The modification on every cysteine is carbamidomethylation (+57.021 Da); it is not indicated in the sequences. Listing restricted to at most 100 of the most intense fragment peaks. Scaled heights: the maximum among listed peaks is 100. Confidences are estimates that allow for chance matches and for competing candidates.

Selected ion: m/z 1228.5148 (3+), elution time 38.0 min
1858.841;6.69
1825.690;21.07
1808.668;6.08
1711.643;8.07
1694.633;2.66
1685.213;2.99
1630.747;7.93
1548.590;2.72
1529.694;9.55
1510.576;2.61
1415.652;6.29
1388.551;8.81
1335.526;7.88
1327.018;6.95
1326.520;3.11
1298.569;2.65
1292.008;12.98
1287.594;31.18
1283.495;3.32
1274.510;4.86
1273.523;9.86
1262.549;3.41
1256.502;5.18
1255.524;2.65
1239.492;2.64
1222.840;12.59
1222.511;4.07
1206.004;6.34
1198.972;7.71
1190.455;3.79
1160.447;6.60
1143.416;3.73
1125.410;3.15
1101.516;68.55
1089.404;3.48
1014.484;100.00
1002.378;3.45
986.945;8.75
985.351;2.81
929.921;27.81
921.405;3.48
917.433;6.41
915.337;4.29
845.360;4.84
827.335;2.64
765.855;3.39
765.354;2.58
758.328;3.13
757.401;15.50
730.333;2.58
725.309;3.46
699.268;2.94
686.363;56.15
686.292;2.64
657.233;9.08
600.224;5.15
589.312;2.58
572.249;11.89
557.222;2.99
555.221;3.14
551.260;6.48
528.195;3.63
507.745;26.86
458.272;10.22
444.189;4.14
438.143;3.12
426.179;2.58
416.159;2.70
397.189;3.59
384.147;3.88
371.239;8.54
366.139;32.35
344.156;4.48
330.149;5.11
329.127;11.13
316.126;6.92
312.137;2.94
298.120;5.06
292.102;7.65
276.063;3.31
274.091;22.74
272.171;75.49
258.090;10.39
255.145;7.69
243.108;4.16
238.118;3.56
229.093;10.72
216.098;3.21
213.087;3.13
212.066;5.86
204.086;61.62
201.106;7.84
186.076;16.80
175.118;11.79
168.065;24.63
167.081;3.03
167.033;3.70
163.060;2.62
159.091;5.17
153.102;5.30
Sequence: NNSPDGNTDSSALDCYNPMTNQWSPCAPMSVPR, high
Monoisotopic mass: 3682.5181 Da
Precursor mass error: +1.2 ppm
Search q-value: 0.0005
Annotation: 175.118 y1 | 272.171 y2 | 371.239 y3 | 458.272 y4 | 589.312 y5 | 686.363 y6 | 757.401 y7 | 917.433 y8 | 1014.484 y9 | 507.745 y9++ | 1101.516 y10 | 551.260 y10++ | 1287.594 y11 | 1415.652 y12 | 1529.694 y13 | 765.354 y13++ | 1630.747 y14 | 1858.841 y16 | 929.921 y16++ | 986.945 y17++ | 1206.004 y20++ | 1262.549 y21++ | 229.093 b2 | 316.126 b3 | 699.268 b7 | 915.337 b9 | 1002.378 b10 | 1089.404 b11 | 1160.447 b12 | 1273.523 b13 | 1388.551 b14 | 1548.590 b15 | 1711.643 b16 | 1825.690 b17 | 255.145 y2-NH3 | 921.405 y16-NH3++ | 212.066 b2-NH3 | 985.351 b10-NH3 | 1143.416 b12-NH3 | 1255.524 b13-H2O | 1256.502 b13-NH3 | 1694.633 b16-NH3 | 1808.668 b17-NH3 | 1222.511 precursor-H2O+++ | 1222.840 precursor-NH3+++ | 213.087 int PD | 216.098 int NT | 243.108 int NQ | 258.090 int PC | 276.063 int DC | 312.137 int PMT-H2O | 329.127 int PCA | 330.149 int PMT | 344.156 int TNQ | 416.159 int SPCA | 426.179 int PCAP | 438.143 int CYN | 444.189 int NPMT | 557.222 int PCAPM | 572.249 int PMTNQ | 600.224 int PDGNTD | 758.328 int PMTNQW | 159.091 imm. W | 765.855 y13++ isotope

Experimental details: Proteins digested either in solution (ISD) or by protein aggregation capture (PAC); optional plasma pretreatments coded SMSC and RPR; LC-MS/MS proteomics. The proteins had been digested by trypsin. Fragmented using HCD.